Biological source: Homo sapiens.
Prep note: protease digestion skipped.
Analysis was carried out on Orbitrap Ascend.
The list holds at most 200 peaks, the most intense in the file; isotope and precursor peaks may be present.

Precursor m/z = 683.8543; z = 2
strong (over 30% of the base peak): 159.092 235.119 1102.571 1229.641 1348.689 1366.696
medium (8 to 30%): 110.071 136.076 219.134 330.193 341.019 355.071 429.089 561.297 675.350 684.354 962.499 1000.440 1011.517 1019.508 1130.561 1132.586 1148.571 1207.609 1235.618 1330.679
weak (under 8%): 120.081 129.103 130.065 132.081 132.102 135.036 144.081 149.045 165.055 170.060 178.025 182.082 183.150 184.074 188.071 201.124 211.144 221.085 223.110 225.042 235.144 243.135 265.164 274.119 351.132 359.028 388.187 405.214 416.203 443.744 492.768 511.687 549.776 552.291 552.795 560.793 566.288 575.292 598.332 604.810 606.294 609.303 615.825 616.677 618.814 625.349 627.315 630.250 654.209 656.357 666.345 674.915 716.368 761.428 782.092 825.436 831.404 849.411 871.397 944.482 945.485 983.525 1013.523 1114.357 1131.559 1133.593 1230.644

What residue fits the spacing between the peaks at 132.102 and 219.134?
Gap: 87.032 | Match: serine (S) | Residue mass: 87.032

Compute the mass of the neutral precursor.
M = (m/z − 1.00728) × 2 = 1365.694 Da.

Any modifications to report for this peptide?
No reportable modification.

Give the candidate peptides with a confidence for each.
HPLEEKDLWSL
Estimated confidence: very high

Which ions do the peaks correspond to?
110.071 [H immonium] | 132.102 [y(1)] | 159.092 [W immonium] | 201.124 [y(2)-18] | 219.134 [y(2)] | 235.119 [b(2)] | 330.193 [b(3)-18] | 405.214 [y(3)] | 416.203 [b(7)-18^2] | 606.294 [b(5)] | 609.303 [b(10)-18^2] | 675.350 [parent-17^2] | 716.368 [b(6)-18] | 761.428 [y(6)] | 831.404 [b(7)-18] | 849.411 [b(7)] | 944.482 [b(8)-18] | 945.485 [b(8)-18 M+1] | 962.499 [b(8)] | 1019.508 [y(8)] | 1130.561 [b(9)-18] | 1131.559 [b(9)-18 M+1] | 1132.586 [y(9)] | 1133.593 [y(9) M+1] | 1148.571 [b(9)] | 1207.609 [a(10)] | 1229.641 [y(10)] | 1230.644 [y(10) M+1] | 1235.618 [b(10)] | 1366.696 [parent]

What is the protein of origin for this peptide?
ATP-binding cassette sub-family C member 3 (ABCC3, O15438), residues 233 to 243.